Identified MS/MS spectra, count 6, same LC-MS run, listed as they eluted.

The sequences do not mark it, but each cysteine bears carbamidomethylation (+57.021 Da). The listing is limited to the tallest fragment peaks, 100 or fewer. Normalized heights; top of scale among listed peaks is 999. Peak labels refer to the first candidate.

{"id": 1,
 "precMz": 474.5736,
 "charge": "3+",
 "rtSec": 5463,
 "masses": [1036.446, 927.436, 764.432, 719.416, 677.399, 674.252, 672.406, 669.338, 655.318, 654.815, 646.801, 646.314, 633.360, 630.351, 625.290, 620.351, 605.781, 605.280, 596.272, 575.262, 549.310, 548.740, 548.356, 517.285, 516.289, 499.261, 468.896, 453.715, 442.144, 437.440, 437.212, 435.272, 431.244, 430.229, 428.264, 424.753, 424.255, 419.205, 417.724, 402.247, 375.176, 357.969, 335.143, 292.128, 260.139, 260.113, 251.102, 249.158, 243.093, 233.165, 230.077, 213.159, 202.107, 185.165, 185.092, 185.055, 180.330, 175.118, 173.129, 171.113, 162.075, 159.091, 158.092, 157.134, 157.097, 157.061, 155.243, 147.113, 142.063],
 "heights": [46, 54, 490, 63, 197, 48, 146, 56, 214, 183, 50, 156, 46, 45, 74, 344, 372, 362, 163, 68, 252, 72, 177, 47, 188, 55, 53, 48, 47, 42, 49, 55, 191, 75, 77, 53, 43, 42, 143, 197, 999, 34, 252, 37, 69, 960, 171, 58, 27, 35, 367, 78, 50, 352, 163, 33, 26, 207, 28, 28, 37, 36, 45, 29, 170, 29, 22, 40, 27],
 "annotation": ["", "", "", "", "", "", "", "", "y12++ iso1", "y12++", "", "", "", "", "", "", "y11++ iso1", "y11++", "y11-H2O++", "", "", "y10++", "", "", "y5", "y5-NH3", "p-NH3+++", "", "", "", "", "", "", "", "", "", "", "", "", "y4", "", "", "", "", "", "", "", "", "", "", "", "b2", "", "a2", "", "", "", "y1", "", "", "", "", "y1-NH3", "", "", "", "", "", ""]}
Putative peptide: IVLAEVQDNGIGR + a calcium ion in place of two protons (+37.947 Da) (site open) [very likely, 90%]
Neutral mass: 1420.699 Da

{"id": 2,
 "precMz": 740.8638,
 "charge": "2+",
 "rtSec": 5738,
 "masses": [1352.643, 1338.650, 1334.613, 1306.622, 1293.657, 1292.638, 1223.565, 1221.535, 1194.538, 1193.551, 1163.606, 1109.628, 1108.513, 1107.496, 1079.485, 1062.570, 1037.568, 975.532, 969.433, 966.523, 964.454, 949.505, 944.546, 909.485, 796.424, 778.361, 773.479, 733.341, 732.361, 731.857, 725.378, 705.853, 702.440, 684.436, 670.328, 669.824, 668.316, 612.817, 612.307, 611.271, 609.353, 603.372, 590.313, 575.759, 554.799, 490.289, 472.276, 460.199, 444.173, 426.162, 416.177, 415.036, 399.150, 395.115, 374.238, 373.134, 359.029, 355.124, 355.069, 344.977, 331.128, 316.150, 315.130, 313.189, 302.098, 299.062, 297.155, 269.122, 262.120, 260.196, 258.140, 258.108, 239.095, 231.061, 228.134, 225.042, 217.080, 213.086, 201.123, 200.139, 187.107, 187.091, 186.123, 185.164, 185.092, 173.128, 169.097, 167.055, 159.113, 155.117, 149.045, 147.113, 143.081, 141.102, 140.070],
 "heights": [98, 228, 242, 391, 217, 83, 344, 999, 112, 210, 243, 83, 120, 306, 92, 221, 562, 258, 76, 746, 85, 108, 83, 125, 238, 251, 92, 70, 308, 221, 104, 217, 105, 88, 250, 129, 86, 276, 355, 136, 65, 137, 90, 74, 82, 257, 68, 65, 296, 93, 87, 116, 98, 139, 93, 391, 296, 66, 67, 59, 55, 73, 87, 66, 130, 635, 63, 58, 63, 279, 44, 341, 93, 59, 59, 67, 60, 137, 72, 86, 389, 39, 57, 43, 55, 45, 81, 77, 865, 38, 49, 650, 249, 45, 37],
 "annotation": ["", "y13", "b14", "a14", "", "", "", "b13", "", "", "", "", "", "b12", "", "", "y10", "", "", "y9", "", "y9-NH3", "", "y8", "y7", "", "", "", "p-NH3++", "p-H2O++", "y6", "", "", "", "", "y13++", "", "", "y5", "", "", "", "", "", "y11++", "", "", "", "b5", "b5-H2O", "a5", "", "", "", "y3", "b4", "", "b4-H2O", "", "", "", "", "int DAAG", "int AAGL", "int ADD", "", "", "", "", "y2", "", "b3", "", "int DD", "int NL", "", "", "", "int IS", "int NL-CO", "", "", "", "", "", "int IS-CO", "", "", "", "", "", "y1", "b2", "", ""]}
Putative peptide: AADDAAGLAISENLK, carrying a sodium ion in place of a proton (+21.982 Da) at an undetermined site [very likely, 90%]
Neutral mass: 1479.713 Da

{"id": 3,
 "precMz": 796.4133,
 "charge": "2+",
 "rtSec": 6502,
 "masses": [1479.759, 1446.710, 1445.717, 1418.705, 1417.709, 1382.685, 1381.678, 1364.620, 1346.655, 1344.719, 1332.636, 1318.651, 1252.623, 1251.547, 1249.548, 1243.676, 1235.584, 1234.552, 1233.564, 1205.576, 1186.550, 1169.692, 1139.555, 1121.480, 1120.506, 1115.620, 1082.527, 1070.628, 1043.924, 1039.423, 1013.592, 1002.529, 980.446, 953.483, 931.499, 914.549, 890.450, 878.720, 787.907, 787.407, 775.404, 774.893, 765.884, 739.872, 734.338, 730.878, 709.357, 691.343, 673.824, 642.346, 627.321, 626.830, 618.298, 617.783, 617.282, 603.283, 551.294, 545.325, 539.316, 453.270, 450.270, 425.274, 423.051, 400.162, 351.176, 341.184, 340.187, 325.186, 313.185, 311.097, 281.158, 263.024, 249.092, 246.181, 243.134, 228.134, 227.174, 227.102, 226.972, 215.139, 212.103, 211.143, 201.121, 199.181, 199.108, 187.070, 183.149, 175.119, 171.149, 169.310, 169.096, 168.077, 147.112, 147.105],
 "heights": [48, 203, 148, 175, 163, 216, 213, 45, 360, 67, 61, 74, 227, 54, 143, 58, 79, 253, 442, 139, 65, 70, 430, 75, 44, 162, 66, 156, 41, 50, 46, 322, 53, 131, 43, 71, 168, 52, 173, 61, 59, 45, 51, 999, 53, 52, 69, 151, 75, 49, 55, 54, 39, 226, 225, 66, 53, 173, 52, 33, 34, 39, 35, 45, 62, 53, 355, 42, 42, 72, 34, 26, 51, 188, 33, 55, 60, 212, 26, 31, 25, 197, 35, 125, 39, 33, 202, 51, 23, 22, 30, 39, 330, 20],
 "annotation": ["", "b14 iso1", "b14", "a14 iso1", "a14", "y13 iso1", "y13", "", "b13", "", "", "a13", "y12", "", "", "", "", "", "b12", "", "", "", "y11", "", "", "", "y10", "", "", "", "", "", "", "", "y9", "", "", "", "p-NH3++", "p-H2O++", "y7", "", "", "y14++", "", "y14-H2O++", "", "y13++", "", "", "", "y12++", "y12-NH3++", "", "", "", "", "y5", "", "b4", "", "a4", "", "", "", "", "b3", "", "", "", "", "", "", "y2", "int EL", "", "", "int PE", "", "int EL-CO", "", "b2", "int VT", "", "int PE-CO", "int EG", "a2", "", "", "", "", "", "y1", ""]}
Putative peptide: LPELGEGVTEGELVK with a sodium ion in place of a proton (+21.982 Da) (unlocalised) [very likely, 90%]
Neutral mass: 1590.812 Da

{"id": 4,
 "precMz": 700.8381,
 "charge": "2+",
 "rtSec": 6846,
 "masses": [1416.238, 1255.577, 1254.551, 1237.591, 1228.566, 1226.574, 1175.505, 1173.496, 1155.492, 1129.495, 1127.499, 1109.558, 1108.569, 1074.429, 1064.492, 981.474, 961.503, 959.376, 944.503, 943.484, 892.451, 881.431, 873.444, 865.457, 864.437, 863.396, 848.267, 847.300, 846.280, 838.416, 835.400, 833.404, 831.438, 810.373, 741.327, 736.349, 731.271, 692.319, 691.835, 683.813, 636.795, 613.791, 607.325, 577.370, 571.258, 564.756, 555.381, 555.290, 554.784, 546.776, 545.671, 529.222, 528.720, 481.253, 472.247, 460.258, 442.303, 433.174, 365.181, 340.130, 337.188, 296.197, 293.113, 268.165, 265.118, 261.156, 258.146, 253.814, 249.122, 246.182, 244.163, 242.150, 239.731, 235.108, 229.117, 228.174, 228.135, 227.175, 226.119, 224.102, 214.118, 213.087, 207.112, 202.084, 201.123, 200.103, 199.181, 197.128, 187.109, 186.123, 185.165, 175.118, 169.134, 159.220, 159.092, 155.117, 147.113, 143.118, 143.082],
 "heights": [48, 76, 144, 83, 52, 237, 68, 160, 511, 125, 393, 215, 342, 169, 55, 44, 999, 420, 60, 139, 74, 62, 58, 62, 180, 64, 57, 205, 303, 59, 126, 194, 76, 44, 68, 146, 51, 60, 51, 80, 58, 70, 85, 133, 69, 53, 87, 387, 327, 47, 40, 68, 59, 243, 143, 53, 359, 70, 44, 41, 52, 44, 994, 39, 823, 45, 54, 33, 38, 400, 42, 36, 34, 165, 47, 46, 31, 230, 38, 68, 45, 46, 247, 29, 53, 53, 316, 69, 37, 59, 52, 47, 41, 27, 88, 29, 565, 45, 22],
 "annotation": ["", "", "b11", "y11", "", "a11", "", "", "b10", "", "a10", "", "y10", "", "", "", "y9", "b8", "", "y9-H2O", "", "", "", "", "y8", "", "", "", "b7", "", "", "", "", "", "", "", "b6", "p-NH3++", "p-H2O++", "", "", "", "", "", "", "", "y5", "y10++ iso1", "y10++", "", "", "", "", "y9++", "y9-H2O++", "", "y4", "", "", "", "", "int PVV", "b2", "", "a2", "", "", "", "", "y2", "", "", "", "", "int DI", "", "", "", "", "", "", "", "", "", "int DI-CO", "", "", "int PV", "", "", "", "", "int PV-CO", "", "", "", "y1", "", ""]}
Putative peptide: YEFPGDDIPVVK, carrying a sodium ion in place of a proton (+21.982 Da) at an undetermined site [very likely, 90%]
Neutral mass: 1399.662 Da

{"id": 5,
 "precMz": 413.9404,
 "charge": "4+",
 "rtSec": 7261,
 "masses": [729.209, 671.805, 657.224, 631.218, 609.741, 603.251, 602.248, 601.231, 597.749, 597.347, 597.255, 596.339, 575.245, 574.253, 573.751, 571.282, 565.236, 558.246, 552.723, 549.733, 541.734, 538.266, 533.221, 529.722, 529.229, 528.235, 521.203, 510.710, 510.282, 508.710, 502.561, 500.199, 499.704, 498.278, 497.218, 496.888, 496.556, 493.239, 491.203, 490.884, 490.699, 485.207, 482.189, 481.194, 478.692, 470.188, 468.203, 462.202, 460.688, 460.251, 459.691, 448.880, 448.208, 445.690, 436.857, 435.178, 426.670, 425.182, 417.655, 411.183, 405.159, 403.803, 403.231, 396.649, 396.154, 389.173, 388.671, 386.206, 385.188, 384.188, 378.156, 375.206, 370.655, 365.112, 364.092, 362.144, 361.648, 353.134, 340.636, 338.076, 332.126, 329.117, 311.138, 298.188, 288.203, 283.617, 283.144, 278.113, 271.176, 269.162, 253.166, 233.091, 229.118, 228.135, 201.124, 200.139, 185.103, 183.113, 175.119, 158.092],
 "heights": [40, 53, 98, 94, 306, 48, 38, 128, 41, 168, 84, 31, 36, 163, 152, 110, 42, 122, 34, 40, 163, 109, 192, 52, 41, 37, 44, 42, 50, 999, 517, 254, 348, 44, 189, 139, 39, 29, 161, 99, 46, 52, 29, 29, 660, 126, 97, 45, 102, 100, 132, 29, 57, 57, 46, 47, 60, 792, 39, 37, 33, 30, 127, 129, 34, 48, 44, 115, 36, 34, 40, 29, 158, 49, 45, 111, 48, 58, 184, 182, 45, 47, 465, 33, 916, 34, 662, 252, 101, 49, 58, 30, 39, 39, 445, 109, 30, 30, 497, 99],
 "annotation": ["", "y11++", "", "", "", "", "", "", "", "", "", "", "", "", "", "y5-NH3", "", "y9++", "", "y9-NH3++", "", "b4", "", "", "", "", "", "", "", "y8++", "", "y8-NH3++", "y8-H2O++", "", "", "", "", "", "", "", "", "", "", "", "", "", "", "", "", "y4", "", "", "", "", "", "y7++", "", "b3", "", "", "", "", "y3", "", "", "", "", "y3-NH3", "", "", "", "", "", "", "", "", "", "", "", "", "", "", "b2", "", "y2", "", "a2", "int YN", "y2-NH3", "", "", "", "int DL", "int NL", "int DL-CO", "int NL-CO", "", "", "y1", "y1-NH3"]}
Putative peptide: FYNLVFENQGDLR plus a calcium ion in place of two protons (+37.947 Da), site not determined [very likely, 90%]
Neutral mass: 1651.732 Da

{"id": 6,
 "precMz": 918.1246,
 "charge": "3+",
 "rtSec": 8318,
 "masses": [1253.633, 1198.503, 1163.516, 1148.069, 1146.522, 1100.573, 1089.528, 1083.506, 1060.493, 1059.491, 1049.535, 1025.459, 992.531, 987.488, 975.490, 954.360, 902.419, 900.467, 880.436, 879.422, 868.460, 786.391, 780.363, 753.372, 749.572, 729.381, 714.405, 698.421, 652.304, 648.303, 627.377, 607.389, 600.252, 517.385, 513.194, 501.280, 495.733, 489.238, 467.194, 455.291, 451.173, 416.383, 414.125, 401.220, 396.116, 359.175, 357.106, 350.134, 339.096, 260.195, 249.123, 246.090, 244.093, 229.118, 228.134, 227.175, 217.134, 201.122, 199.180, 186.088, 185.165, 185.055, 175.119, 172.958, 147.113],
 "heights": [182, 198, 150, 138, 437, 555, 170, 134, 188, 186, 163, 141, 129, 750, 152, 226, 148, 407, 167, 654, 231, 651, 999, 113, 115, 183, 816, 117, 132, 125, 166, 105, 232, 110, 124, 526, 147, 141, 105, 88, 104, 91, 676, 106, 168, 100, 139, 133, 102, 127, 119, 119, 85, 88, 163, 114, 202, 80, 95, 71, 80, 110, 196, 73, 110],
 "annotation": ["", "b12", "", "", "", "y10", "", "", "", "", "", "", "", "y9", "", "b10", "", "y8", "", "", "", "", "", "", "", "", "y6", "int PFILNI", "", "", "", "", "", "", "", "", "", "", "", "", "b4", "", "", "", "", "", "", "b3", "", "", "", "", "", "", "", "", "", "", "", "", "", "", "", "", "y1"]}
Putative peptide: YDATGGM[Oxidation]GGQPFILNIISADPVELEK at M+1 [very likely, 90%]
Formula: C122H191N29O41S | Neutral mass: 2751.352 Da (M+1 peak)

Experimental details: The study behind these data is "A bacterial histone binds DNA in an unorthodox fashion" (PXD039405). Experimental condition: organism: Bdellovibrio bacteriovorus; material: cells; extract: whole cell extract; method: Q Exactive, HCD, 120 min gradient. Protein digestion was performed with trypsin. Peptide fragmentation: HCD.